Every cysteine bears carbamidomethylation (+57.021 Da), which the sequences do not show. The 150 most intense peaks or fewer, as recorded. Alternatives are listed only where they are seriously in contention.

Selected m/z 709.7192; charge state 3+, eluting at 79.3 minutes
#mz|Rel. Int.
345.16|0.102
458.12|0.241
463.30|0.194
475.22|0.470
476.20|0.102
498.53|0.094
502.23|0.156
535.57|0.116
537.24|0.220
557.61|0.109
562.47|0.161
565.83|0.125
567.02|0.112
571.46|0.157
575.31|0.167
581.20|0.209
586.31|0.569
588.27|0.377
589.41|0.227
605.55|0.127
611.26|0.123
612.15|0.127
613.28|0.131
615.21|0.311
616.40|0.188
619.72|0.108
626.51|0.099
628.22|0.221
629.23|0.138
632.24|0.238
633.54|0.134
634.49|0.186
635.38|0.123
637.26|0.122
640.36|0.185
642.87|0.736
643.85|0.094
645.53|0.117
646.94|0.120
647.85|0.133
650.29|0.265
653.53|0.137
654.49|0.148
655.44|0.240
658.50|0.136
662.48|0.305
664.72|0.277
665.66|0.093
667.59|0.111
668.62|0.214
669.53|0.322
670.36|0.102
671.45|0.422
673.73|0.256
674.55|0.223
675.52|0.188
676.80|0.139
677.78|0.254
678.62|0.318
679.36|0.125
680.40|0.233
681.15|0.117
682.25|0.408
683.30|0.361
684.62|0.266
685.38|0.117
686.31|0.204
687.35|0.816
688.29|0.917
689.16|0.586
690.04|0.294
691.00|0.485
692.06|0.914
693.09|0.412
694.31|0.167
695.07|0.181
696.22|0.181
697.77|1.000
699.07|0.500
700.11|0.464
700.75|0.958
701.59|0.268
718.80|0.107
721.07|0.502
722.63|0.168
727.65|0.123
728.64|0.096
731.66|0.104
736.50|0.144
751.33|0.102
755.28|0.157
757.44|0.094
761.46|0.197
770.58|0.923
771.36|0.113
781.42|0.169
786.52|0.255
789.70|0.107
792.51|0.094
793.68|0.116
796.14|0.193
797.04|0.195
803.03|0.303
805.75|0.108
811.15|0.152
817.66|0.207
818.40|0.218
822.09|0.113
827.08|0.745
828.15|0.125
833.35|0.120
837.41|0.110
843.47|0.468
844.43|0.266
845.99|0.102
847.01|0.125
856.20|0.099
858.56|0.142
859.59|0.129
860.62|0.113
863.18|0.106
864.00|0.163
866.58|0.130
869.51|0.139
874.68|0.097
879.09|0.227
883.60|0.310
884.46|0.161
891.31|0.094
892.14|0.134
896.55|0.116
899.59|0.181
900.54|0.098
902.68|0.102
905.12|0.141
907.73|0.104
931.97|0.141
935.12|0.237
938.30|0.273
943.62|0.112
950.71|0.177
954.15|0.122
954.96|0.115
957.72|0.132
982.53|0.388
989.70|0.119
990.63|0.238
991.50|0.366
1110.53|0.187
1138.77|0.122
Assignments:
475.22  y4+
588.27  y5+ +L
687.35  y6+ +V
786.52  y7+ +V
843.47  y8+ +G
688.29  y13++
586.31  b10++
642.87  b11++ +L
671.45  b12++ +G
721.07  b13++ +V
770.58  b14++ +V
827.08  b15++ +L
991.50  b18++ +NTL
761.46  y14++ or b14-H2O++
476.20  y4+ iso1
844.43  y8+ iso1
Peptide: NIQHLFSESDLGVVLNTLK (secure, 99%)
Molecular formula: C95H155N25O30
Theoretical neutral mass: 2126.1372 Da
Share of listed intensity explained: 24%
Precursor neutral mass: 2126.136 Da
Order taken from the database: N1-F6, S7-D10, N16-L18

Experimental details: The digest was prepared with trypsin. Tandem mass spectra were obtained by CID. Expect fragment mass errors of up to 0.5 m/z.